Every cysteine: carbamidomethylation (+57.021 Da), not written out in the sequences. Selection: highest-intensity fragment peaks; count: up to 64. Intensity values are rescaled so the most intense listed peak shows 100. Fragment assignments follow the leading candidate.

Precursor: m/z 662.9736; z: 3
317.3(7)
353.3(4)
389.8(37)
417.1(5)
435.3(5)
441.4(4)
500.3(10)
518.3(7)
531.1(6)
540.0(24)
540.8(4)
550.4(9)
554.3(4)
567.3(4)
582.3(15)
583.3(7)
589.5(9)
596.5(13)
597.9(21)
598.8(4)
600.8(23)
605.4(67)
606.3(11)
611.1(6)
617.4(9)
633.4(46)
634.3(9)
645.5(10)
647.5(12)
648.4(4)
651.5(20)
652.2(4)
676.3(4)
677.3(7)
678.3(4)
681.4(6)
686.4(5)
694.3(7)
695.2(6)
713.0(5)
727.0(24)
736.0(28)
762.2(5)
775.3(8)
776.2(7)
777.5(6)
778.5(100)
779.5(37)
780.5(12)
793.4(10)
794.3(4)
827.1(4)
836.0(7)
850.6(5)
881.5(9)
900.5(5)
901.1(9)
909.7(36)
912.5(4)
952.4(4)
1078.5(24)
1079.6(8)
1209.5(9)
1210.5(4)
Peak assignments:
435.3 → y3
582.3 → y4
681.4 → y5
778.5 → y6
389.8 → y6²⁺
909.7 → y7
597.9 → y10²⁺
647.5 → y11²⁺
713.0 → y12²⁺
901.1 → y15²⁺
694.3 → b6
793.4 → b7
1078.5 → b10
540.0 → b10²⁺
1209.5 → b11
605.4 → b11²⁺
676.3 → b6-H2O
677.3 → b6-NH3
775.3 → b7-H2O
596.5 → b11-H2O²⁺
583.3 → y4 13C
779.5 → y6 13C
794.3 → b7 13C
1079.6 → b10 13C
1210.5 → b11 13C
Top hit: EGNFDMVGNNMPVFFIR
Est. probability: 0.99
Modified residues: none
Elemental formula: C89H131N23O25S2
Theoretical neutral mass: 1985.9128 Da
Bonds covered: 9 of 16
Neutral mass: 1985.899 Da

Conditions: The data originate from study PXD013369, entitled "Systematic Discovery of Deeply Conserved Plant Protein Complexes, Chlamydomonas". organism=Chlamydomonas reinhardtii. Conditions of this sample: run type: fraction series; strain: UTEX 2337 (cell wall-less); material: whole cells; extract: nuclear extract (CelLytic PN kit); method: size exclusion fractionation (BioSep-SEC-s4000), Orbitrap Fusion; fraction: 34. The enzyme used for digestion was trypsin. Fragment tolerance: 0.5 m/z.